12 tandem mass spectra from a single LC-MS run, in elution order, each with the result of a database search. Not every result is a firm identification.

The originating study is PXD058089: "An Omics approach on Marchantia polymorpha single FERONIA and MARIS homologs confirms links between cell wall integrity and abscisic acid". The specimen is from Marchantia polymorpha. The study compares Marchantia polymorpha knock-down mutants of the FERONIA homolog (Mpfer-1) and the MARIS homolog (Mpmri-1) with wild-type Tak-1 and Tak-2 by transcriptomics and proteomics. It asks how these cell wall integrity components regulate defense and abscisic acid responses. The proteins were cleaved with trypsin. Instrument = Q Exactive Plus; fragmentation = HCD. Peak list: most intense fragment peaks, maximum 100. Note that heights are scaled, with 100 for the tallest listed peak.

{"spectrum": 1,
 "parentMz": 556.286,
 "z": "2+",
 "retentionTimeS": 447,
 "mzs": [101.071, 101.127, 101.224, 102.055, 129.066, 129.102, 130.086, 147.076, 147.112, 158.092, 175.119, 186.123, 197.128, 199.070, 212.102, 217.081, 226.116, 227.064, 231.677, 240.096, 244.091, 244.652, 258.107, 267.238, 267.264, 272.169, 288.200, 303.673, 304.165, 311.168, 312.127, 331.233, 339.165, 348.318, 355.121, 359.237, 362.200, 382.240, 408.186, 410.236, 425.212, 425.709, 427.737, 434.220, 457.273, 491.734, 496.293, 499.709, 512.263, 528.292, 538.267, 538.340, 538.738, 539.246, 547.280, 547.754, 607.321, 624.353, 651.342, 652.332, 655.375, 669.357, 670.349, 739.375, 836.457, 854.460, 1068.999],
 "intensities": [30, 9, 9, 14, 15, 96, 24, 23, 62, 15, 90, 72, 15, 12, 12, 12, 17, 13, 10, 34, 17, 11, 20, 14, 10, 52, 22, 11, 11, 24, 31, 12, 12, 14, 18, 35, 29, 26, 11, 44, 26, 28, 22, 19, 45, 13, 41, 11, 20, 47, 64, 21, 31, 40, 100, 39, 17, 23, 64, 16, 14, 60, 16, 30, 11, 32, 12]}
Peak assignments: -
Possible identities: unassigned

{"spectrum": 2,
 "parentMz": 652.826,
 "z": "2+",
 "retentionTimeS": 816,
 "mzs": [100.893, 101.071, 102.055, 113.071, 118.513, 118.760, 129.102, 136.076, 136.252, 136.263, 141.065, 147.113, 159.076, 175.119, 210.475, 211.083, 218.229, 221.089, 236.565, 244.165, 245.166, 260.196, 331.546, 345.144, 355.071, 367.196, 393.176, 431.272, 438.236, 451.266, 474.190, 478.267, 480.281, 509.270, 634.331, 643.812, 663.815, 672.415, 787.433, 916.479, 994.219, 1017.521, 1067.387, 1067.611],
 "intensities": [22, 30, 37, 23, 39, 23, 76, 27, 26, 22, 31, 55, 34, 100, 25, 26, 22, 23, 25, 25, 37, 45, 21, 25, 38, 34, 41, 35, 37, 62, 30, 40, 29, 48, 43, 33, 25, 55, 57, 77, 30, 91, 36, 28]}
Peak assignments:
- 101.071: immonium Q
- 102.055: immonium E
- 141.065: b(2)-H2O
- 159.076: b(2)
- 175.119: y(1)
- 431.272: y(3)
- 509.270: y(8) 2+
- 672.415: y(5)
- 916.479: y(7)
Possible identities:
#1 GTETEDQIQKR	98%

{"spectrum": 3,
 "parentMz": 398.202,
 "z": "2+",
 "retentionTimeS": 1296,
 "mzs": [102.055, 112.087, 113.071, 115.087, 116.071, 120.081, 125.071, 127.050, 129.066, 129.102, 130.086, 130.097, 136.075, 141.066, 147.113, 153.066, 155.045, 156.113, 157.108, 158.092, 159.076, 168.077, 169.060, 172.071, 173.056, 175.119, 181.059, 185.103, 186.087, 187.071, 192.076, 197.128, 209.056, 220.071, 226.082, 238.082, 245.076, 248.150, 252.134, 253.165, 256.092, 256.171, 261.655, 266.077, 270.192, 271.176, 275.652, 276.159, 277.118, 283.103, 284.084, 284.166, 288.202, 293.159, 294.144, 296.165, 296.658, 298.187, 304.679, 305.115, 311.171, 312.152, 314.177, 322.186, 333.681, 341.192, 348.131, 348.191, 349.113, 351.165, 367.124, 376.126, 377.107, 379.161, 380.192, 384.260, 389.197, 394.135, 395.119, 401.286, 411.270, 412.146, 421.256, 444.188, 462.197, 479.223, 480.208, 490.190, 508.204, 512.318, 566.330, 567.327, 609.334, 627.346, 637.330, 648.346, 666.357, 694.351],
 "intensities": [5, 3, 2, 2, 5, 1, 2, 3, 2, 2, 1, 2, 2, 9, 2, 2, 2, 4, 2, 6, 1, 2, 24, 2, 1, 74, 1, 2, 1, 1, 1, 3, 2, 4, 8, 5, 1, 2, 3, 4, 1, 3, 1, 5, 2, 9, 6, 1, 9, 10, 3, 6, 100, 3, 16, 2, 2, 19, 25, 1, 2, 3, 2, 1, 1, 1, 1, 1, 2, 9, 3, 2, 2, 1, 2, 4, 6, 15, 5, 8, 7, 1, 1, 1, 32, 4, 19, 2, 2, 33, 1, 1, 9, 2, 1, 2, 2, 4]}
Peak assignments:
- 112.087: immonium R-NH3
- 120.081: immonium F
- 157.108: y(1)-H2O
- 158.092: y(1)-NH3
- 159.076: a(2)
- 169.060: b(2)-H2O
- 175.119: y(1)
- 187.071: b(2)
- 256.092: b(3)-H2O
- 261.655: y(4) 2+
- 296.165: y(5)-H2O 2+
- 296.658: y(5)-NH3 2+
- 322.186: y(2)
- 348.191: int. TVF
- 389.197: parent-H2O 2+
- 421.256: y(3)
- 609.334: y(5)
Possible identities:
#1 ADSTVFR	75%
#2 another sequence or form	25%

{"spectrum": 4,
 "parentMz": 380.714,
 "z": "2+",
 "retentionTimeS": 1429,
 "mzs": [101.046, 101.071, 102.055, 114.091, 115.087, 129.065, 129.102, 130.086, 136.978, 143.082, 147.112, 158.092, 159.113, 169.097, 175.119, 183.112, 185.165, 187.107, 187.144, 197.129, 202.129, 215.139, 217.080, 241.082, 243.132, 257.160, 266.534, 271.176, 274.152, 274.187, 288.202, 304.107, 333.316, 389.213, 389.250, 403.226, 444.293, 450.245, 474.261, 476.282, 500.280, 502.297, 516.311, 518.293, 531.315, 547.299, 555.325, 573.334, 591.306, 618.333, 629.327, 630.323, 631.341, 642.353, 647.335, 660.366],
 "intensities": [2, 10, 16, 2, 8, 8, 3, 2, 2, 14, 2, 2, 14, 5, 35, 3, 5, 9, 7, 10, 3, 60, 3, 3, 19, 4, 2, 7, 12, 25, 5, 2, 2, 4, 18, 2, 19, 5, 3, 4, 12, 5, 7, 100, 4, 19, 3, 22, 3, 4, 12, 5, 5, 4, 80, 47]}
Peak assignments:
- 102.055: immonium E
- 129.102: y(1)-H2O
- 130.086: y(1)-NH3
- 147.112: y(1)
- 215.139: a(2)
- 243.132: b(2)
- 389.250: y(4)
- 500.280: y(5)-H2O
- 518.293: y(5)
- 629.327: y(6)-H2O
- 647.335: y(6)
Possible identities:
#1 LEEGGKK	60%
#2 another sequence or form	40%

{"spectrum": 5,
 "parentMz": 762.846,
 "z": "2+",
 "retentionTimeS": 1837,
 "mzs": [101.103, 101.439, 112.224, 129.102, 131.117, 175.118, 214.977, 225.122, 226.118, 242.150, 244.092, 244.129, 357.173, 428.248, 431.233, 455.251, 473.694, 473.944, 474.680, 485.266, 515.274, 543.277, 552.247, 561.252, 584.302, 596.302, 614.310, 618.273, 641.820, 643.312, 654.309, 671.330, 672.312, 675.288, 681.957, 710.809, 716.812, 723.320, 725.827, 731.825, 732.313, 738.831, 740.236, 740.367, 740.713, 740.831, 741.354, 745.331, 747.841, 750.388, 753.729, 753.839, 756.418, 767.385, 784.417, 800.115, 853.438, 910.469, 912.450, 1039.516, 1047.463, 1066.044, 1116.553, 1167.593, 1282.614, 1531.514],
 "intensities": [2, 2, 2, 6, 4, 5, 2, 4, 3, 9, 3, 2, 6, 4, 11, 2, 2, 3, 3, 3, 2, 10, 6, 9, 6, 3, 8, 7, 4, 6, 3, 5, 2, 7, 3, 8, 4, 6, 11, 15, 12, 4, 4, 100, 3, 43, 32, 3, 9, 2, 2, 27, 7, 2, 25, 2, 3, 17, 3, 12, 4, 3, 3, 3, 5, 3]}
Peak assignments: -
Possible identities: unidentified

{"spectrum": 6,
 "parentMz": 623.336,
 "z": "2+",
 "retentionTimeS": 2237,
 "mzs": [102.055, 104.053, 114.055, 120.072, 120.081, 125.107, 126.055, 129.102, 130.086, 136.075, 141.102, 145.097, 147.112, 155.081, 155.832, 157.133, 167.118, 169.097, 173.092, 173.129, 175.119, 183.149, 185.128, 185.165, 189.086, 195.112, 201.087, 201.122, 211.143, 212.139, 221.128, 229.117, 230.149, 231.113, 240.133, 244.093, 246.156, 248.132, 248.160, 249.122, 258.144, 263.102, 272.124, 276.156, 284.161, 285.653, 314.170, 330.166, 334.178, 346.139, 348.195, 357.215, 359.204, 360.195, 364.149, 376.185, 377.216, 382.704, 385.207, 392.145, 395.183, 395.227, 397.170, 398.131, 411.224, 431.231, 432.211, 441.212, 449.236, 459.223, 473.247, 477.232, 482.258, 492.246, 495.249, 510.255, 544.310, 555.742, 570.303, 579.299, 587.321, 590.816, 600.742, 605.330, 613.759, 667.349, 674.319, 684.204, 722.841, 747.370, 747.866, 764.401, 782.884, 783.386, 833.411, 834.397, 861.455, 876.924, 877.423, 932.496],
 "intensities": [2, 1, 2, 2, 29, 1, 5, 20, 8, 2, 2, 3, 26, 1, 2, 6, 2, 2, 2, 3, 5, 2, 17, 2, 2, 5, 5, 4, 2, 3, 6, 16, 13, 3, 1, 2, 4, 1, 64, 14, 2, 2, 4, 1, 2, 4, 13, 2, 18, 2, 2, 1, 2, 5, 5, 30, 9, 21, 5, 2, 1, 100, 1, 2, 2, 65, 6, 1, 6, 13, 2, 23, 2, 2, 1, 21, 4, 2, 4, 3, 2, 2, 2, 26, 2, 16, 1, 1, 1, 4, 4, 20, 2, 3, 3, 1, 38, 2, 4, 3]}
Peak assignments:
- 102.055: immonium E
- 157.133: a(2)
- 167.118: b(2)-H2O
- 175.119: y(1)
- 185.128: b(2)
- 272.124: int. AEA
- 285.653: y(6) 2+
- 314.170: b(3)
- 334.178: y(7) 2+
- 357.215: a(4)
- 382.704: y(8) 2+
- 385.207: b(4)
- 431.231: y(9) 2+
- 473.247: y(5)
- 482.258: b(5)
- 570.303: y(6)
- 667.349: y(7)
- 747.370: y(8)-NH3
- 764.401: y(8)
- 861.455: y(9)
- 932.496: y(10)
Possible identities:
#1 LAEAPPPPPGSGR	90%

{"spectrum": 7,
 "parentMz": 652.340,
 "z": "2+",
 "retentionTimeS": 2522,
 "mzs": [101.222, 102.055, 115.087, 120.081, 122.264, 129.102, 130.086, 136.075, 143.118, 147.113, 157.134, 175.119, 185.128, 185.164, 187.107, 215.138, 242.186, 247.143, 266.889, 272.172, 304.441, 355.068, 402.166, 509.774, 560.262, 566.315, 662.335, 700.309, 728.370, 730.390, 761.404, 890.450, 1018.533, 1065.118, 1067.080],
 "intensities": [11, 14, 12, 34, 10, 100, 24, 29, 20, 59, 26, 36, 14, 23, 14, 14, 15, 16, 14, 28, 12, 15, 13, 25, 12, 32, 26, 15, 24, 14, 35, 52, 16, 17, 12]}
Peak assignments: -
Possible identities: unidentified

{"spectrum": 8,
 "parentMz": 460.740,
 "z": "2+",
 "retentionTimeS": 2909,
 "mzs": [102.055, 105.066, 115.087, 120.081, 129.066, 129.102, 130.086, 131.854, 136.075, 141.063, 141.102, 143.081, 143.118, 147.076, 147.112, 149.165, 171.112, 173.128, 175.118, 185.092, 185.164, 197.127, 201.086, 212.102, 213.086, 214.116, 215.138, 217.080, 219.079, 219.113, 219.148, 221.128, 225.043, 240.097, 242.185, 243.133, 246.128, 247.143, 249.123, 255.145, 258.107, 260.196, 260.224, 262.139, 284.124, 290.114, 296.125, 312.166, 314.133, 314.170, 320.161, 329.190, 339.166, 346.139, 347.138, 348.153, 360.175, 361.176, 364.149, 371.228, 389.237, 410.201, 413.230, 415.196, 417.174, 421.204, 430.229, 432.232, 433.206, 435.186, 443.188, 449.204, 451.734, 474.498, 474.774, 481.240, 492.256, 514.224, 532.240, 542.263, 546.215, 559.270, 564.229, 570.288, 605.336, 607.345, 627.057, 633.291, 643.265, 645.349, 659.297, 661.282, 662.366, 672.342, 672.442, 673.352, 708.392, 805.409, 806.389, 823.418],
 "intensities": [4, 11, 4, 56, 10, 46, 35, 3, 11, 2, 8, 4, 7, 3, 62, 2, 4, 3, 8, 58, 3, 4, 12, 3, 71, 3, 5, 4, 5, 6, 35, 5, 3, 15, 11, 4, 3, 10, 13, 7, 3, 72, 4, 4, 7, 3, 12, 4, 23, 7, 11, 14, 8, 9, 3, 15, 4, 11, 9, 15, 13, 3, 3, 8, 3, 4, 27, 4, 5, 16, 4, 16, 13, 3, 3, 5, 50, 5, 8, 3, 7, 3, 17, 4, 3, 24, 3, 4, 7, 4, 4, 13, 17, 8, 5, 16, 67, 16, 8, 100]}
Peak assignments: -
Possible identities: no reliable match

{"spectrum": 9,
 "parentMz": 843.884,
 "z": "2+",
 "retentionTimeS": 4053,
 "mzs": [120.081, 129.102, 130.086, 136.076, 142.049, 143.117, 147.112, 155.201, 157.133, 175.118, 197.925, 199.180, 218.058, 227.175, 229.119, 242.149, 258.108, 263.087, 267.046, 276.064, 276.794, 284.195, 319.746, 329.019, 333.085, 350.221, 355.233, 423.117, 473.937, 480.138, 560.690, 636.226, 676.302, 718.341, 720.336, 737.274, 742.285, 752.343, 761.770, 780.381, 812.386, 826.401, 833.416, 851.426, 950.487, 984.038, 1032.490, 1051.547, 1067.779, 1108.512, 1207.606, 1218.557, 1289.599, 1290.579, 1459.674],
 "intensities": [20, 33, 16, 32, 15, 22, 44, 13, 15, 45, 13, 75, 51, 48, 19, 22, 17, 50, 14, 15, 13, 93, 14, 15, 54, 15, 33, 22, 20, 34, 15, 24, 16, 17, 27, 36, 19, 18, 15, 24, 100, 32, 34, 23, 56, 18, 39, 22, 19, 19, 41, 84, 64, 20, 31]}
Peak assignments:
- 263.087: y(2)
- 333.085: int. GC[Carbamidomethyl]D
- 350.221: b(3)
- 423.117: y(3)
- 480.138: y(4)
- 636.226: y(6)
- 720.336: b(7)-H2O
- 737.274: y(7)
- 833.416: b(8)-H2O
- 851.426: b(8)
- 950.487: b(9)
- 1051.547: b(10)
Possible identities:
#1 IHVEDGSIVTGVGC[Carbamidomethyl]DE	90%

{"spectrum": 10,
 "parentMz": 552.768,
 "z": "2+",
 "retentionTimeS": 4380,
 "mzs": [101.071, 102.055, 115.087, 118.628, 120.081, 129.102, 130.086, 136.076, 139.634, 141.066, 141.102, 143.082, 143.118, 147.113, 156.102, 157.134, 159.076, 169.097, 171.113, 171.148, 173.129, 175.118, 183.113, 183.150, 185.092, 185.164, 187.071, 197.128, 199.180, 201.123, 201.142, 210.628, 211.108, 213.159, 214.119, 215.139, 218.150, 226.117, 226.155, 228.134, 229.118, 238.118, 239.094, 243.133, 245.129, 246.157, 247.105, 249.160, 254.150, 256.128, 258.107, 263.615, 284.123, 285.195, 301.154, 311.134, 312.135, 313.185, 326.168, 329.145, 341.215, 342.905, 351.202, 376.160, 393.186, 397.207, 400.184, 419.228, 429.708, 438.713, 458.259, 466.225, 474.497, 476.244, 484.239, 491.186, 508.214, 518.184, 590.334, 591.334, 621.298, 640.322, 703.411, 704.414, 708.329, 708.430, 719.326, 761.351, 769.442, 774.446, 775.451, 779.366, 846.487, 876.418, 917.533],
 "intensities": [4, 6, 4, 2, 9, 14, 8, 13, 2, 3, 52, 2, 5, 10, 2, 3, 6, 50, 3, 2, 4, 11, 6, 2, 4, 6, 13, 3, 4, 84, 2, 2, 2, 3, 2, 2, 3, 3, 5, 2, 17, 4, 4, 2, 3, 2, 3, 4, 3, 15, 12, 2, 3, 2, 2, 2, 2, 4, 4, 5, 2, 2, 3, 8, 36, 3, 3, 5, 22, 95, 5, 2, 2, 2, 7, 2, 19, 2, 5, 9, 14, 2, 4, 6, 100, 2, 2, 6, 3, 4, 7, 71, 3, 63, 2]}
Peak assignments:
- 102.055: a(1)
- 129.102: y(1)-H2O
- 130.086: y(1)-NH3
- 147.113: y(1)
- 159.076: a(2)
- 187.071: b(2)
- 256.128: a(3)
- 284.123: b(3)
- 397.207: b(4)
- 466.225: b(5)-H2O
- 484.239: b(5)
- 491.186: y(5)-NH3
- 508.214: y(5)
- 621.298: y(6)
- 708.329: y(7)
Possible identities:
#1 EGPISLGSC[Carbamidomethyl]GK	50%
#2 another sequence or form	50%

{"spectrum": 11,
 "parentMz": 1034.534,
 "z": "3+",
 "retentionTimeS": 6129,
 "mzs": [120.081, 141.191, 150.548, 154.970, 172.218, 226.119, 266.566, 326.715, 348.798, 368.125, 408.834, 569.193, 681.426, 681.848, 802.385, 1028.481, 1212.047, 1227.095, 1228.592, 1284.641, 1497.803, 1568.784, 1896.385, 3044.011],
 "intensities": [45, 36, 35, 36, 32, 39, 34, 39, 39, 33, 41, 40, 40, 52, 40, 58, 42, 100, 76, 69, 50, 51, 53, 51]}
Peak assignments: -
Possible identities: unknown

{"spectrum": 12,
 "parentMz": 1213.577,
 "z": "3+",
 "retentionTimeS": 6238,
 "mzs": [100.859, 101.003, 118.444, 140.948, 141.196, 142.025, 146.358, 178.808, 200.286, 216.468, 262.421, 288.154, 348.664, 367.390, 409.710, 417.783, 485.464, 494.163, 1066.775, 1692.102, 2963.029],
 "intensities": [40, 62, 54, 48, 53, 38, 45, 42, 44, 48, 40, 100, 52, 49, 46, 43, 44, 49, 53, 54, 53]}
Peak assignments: -
Possible identities: no reliable match